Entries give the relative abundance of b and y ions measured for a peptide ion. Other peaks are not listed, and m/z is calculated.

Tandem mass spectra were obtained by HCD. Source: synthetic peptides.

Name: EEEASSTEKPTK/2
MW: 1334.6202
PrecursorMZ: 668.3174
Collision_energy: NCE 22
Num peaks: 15
147.113 101 y1
248.160 143 y2
259.092 273 b2
345.213 665 y3
388.135 714 b3
459.172 702 b4
473.308 318 y4
474.753 272 y9 2+
539.275 399 y10 2+
602.351 196 y5
603.796 455 y11 2+
790.430 353 y7
877.463 999 y8
948.500 510 y9
1077.542 143 y10

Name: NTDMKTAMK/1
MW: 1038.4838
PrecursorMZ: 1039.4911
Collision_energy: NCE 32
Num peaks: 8
331.125 471 b3
450.238 472 y4
462.165 427 b4
578.333 447 y5
691.308 486 b6
709.374 672 y6
762.345 785 b7
893.386 999 b8

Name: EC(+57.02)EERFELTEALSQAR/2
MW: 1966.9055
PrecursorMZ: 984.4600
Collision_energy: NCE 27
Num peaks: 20
175.119 250 y1
461.247 81 y4
574.331 73 y5
645.368 337 y6
662.280 73 b10 2+
704.267 85 b5
710.881 405 y12 2+
774.410 92 y7
775.402 824 y13 2+
875.458 157 y8
919.939 999 y15 2+
980.378 256 b7
988.542 322 y9
1117.585 111 y10
1264.653 170 y11
1323.552 181 b10
1394.589 63 b11
1507.673 180 b12
1594.705 72 b13
1793.801 122 b15